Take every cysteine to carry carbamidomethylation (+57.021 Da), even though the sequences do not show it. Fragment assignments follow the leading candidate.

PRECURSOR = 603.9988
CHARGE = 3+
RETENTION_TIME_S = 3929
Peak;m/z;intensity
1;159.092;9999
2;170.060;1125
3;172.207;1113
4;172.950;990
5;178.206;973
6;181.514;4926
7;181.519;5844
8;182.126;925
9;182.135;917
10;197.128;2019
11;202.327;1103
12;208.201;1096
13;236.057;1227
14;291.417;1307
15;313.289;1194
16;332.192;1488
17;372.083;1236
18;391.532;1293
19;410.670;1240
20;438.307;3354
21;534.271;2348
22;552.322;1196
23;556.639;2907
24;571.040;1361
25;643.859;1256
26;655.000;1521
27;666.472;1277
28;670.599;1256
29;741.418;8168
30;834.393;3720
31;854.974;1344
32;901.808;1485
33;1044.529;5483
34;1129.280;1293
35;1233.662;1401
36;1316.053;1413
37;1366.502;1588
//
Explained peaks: 159.092 = immonium W; 332.192 = y3; 438.307 = int(PVKL); 534.271 = y5; 556.639 = y15(3+); 741.418 = y14(2+); 834.393 = y8; 1044.529 = y10
Rank 1: AAWPVKLPIGGWAMGQK
Match confidence: 0.90
Matched intensity: 45%
Cleavages seen: 6 of 16
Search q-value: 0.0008
Measured neutral mass: 1808.975 Da

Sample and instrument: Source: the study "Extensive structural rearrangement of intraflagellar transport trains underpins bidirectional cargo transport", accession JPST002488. This sample is of Chlamydomonas reinhardtii origin. Experimental condition: strain: CC-4422 (dhc1b-3, mt+); genotype: dhc1b-3 temperature-sensitive dynein-2 heavy chain mutant; material: cilia; treatment: 34 °C for 10 hours, in situ DSSO cross-linking; medium: Tris-acetate-phosphate (TAP); extract: DSSO cross-linked peptides, size exclusion chromatography fraction; fraction: SEC C4. Peptides were generated by digestion with trypsin. MS used: Orbitrap Eclipse.